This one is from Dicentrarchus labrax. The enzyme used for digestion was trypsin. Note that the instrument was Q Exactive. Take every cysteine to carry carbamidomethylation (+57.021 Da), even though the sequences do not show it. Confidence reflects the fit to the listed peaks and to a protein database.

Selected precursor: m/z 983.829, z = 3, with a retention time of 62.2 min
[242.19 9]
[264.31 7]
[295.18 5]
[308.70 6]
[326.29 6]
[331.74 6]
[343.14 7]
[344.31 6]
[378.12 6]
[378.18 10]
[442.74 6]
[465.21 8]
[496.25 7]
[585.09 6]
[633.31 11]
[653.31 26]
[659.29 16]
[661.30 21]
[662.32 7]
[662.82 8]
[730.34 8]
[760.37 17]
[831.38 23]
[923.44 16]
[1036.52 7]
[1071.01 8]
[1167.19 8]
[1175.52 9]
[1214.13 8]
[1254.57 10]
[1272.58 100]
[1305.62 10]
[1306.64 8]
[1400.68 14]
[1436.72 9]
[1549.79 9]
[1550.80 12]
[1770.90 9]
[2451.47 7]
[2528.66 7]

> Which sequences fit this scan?
1. ALSDHHVYLEGTLLKPNMVTAGHSCAK: 99%

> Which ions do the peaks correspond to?
242.19 (int(LK)); 343.14 (int(PNM)); 378.18 (y3); 465.21 (y4); 633.31 (a6); 653.31 (b12-H2O 2+); 659.29 (y6); 661.30 (b6); 662.32 (b12 2+); 662.82 (b12 2+ isotope); 730.34 (y7); 760.37 (b7); 831.38 (y8); 923.44 (b8); 1036.52 (b9); 1175.52 (y11); 1254.57 (y12-H2O); 1272.58 (y12); 1305.62 (b12-H2O); 1400.68 (y13); 1436.72 (b13); 1549.79 (b14); 1550.80 (b14 isotope)

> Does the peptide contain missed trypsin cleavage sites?
No missed sites.

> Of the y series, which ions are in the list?
y3, y4, y6, y7, y8, y11, y12 and y13.

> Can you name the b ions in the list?
b6, b7, b8, b9, b12, b13 and b14.